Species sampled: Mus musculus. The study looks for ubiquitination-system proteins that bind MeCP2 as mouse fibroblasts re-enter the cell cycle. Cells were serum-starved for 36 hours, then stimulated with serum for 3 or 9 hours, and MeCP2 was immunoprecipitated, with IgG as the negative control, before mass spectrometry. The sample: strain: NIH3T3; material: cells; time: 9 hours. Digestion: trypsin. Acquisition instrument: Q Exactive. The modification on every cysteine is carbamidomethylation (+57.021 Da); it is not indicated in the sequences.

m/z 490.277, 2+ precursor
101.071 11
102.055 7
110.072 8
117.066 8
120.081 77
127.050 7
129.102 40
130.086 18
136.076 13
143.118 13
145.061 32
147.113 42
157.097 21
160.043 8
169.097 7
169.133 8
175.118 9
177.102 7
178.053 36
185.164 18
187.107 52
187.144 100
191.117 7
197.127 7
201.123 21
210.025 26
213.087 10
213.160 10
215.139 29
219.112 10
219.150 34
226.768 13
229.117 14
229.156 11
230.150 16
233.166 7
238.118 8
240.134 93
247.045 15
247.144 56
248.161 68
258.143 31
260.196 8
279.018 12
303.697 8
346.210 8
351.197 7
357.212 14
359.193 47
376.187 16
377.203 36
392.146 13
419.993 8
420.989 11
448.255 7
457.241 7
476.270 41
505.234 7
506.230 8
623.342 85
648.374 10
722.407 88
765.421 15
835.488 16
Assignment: (carb)-TIVFVETK (45%); (carb)-TLVFVETK (45%)
The sequence fits with Ile and with Leu.
Explained peaks for the first candidate: imm E at 102.055, a1 at 117.066, imm F at 120.081, y1-H2O at 129.102, y1-NH3 at 130.086, b1 at 145.061, y1 at 147.113, internal-IV-CO at 185.164, internal-VE-CO at 201.123, internal-IV at 213.160, internal-VF-CO at 219.150, internal-VE at 229.117, a2 at 230.150, b2-H2O at 240.134, internal-VF at 247.144, y2 at 248.161, b2 at 258.143, internal-VFV at 346.210, b3 at 357.212, y3-H2O at 359.193, internal-FVE at 376.187, y3 at 377.203, y4 at 476.270, y5 at 623.342, y6 at 722.407, y7 at 835.488